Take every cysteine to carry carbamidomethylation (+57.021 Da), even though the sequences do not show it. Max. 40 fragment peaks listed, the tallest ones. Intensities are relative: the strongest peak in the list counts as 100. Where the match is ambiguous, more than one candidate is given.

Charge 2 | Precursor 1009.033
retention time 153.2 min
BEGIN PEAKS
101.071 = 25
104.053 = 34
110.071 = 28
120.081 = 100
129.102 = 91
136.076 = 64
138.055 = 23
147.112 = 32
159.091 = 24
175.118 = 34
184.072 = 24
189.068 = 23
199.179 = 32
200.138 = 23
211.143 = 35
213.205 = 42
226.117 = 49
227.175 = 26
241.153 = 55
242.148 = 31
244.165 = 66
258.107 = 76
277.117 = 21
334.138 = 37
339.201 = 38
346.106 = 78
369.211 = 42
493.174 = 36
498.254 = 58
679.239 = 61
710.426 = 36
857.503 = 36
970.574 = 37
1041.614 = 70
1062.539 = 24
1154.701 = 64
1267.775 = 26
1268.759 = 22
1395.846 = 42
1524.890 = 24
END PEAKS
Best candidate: [+27.9949]-GMEFEGAIIALFHLLATR (prob. 80%)
Fragment ions: 175.118 -> y1, 710.426 -> y6, 857.503 -> y7, 970.574 -> y8, 1041.614 -> y9, 1154.701 -> y10, 1267.775 -> y11, 1395.846 -> y13, 1524.890 -> y14, 346.106 -> b3, 493.174 -> b4, 679.239 -> b6, 189.068 -> a2, 199.179 -> int II-CO, 227.175 -> int II, 242.148 -> int GAI, 258.107 -> int EGA, 277.117 -> int EF, 334.138 -> int FEG, 104.053 -> imm. M, 110.071 -> imm. H, 120.081 -> imm. F

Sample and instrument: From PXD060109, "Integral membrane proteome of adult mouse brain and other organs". The sample material stems from Mus musculus. Recorded for this sample: genotype: wild type; material: intestine; extract: integral membrane fraction (carbonate-extracted); time: adult. The peptides come from proteins digested with trypsin.